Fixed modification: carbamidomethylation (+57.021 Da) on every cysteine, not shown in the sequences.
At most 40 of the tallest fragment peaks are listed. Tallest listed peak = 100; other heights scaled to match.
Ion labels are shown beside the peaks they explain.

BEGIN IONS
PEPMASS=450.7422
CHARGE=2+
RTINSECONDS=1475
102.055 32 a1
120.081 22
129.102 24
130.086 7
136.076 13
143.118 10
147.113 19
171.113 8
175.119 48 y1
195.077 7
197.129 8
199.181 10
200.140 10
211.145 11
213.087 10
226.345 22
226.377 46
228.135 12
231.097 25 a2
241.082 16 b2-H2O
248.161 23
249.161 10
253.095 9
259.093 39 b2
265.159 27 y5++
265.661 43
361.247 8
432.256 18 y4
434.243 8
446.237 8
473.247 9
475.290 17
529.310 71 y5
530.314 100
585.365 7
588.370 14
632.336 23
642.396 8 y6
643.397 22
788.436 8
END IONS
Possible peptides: {"EELPSAVR": 0.98}
Calculated mass: 899.4712 Da
Precursor mass error: -1.6 ppm
Explained intensity: 34%
Cleavages seen: 4 of 7
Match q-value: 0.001
Source protein: Protein Shroom2 (SHROOM2, Q13796)
Protein's organism: Homo sapiens
Residues the ladder does not order: S5-V7

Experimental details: Source species: Homo sapiens. The study tests whether a molecular glue-based PROTAC (CV2a), linking a 14-3-3/ERα stabilizer to a VHL ligand, stabilizes the 14-3-3/ERα complex in cells. MCF7 cells were treated with vehicle (DMSO) or 10 µM CV2a for 6 or 24 h, and endogenous 14-3-3 was immunoprecipitated and its interactors were profiled by label-free LC-MS/MS. Pan-14-3-3 antibody immunoprecipitation from 1 mg lysate on protein A/G magnetic beads, on-bead trypsin digestion, C18 desalting; nanoLC C18 50 cm, 68 min gradient, Orbitrap Exploris 480, DDA HCD positive mode. Conditions of this sample: strain: MCF7; material: cells; extract: pan-14-3-3 immunoprecipitation. Enzyme used for proteolysis: trypsin. MS2 spectra: HCD, acquired on Orbitrap Exploris 480.